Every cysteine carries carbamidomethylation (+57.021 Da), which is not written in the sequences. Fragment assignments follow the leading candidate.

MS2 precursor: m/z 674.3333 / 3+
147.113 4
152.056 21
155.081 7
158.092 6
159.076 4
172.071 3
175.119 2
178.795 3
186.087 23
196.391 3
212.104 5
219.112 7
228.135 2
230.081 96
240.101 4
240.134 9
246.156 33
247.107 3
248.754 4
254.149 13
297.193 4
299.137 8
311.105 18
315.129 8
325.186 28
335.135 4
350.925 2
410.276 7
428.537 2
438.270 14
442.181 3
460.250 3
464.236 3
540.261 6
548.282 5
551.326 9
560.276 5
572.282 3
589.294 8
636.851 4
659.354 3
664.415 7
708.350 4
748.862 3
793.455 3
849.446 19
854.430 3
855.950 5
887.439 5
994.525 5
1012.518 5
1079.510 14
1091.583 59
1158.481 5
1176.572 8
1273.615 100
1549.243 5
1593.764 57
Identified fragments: 147.113 y1 +K; 464.236 y4 +TSE; 708.350 y6 +PF; 1079.510 y9 +HFS; 1176.572 y10 +P; 1273.615 y11 +P; 855.950 y16^2; 311.105 b2 +YM(ox); 540.261 b10^2; 247.107 b2-CH4SO; 228.135 internal GVA; 254.149 internal PGV; 325.186 internal PGVA; 438.270 internal PGVAL
Leading candidate: YM(ox)PGVALPPHFSPFTSEK
Confidence: 90%
Modified residues: oxidation on M2 | Molecular formula: C95H137N21O26S | Theoretical neutral mass: 2019.9764 Da | Precursor mass error: +0.8 ppm | Explained intensity: 32% | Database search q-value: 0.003 | From protein: Pescadillo homolog (lpd-7, Q95Y89) | Protein positions: 396-413 | Taxon: Caenorhabditis elegans | Residues whose order the peaks leave open: Y1-M2, P3-L7, F11-S12, P13-F14, T15-E17

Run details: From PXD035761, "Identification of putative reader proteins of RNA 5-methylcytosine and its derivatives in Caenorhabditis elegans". Origin (species): Caenorhabditis elegans. Digest: trypsin. Tandem mass spectra were obtained on Q Exactive. Where isotope peaks gave a fragment's charge, it was converted to its singly charged m/z.